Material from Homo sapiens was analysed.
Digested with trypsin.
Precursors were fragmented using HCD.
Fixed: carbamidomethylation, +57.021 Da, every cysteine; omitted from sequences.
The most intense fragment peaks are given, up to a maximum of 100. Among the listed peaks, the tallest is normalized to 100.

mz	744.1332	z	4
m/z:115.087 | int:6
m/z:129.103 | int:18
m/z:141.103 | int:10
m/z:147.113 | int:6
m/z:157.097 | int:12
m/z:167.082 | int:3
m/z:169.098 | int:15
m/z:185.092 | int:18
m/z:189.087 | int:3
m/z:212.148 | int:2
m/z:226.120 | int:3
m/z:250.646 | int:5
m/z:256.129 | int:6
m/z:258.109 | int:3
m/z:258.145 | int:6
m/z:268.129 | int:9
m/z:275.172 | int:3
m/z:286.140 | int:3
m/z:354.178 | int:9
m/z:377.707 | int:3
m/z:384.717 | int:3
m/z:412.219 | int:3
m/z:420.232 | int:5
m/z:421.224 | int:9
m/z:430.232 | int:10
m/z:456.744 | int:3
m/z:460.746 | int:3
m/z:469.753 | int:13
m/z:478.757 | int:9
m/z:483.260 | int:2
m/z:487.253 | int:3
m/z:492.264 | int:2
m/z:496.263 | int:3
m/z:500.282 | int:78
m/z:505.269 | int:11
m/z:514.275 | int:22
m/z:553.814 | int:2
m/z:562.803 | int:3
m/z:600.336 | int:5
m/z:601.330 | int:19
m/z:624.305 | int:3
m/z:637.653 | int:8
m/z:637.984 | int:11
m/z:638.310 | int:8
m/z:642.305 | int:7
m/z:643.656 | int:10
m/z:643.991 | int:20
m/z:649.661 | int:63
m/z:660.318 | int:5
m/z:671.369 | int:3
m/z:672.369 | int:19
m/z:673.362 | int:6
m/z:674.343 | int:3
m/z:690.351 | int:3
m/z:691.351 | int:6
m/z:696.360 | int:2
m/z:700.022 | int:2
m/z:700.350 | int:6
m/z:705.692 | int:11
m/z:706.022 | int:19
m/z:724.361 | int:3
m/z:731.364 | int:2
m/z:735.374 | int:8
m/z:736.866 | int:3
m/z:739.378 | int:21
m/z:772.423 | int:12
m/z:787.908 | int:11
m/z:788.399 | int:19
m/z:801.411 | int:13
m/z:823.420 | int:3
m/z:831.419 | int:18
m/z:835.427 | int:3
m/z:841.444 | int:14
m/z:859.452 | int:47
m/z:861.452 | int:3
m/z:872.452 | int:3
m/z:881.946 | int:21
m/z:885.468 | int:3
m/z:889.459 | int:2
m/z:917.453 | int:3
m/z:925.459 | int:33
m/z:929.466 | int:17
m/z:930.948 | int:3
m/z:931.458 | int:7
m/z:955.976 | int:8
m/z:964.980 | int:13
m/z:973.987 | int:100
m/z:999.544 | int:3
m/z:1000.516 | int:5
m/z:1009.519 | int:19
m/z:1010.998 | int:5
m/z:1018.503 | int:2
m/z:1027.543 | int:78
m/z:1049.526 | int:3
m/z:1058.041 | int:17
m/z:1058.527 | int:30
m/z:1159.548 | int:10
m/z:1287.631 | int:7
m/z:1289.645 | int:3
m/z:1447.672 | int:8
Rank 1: KKEVDATSPAPSTSSTVKTEGAEATPGAQK (near certain)
Elemental formula: C124H209N35O49
Calculated monoisotopic mass: 2972.4938 Da
Precursor mass error: +3.3 ppm
Share of listed intensity explained: 78%
Cleavages seen: 21 of 29
Observed mass: 2972.504 Da
Peak identities: y1 at 147.113; y2 at 275.172; y5 at 500.282; y5²⁺ at 250.646; y6 at 601.330; y7 at 672.369; y8 at 801.411; y9 at 872.452; y10 at 929.466; y11 at 1058.527; y12 at 1159.548; y16²⁺ at 787.908; y17²⁺ at 831.419; y18²⁺ at 881.946; y19²⁺ at 925.459; y20²⁺ at 973.987; y20³⁺ at 649.661; y21²⁺ at 1009.519; y22²⁺ at 1058.041; y22³⁺ at 705.692; b2²⁺ at 129.103; b5 at 600.336; b6 at 671.369; b7 at 772.423; b7³⁺ at 258.145; b8 at 859.452; b8²⁺ at 430.232; b9²⁺ at 478.757; b10 at 1027.543; b10²⁺ at 514.275; b11²⁺ at 562.803; b14²⁺ at 700.350; y5-NH3 at 483.260; y20-H2O²⁺ at 964.980; y22-NH3²⁺ at 1049.526; b7-H2O²⁺ at 377.707; b8-H2O at 841.444; b8-H2O²⁺ at 421.224; b9-H2O²⁺ at 469.753; b10-H2O²⁺ at 505.269; b14-H2O²⁺ at 691.351; b17-NH3²⁺ at 835.427; a10 at 999.544; int. PA-CO at 141.103; int. SP-CO at 157.097; int. SP-H2O at 167.082; int. PA at 169.098; int. SP at 185.092; int. TS at 189.087; int. PGA at 226.120; int. SPA at 256.129; int. EGA at 258.109; int. VDA at 286.140; int. PGAQ at 354.178; y22³⁺+i at 706.022